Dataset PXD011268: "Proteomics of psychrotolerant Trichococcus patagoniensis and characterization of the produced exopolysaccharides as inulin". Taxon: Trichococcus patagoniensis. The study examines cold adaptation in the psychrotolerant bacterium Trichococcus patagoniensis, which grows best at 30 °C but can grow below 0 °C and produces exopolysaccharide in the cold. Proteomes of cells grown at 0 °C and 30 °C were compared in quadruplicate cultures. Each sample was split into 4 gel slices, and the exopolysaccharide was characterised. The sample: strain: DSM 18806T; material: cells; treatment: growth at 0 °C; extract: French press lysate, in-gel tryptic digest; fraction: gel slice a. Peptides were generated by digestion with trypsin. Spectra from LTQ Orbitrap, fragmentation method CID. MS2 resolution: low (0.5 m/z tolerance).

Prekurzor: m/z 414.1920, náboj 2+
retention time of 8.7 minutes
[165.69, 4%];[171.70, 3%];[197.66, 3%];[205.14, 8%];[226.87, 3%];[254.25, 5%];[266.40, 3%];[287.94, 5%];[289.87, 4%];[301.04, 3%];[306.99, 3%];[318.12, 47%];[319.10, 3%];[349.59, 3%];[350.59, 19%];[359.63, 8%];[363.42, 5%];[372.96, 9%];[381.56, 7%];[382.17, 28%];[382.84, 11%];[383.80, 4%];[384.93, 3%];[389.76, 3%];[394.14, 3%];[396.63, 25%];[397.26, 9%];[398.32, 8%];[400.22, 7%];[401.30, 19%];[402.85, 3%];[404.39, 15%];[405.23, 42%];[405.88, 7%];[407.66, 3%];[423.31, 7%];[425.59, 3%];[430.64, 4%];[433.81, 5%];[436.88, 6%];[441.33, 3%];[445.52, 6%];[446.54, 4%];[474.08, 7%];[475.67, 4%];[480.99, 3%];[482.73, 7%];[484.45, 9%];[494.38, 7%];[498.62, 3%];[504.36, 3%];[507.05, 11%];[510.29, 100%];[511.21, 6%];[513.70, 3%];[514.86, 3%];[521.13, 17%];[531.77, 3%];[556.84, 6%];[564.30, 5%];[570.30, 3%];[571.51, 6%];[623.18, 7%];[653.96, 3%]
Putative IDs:
#1 M[Oxidation]GISTM[Oxidation]R - 70%
Fragment assignments:
| m/z | ion |
|---|---|
| 423.31 | y3 |
| 510.29 | y4 |
| 205.14 | b2 |
| 318.12 | b3 |
| 511.21 | y4 isotope |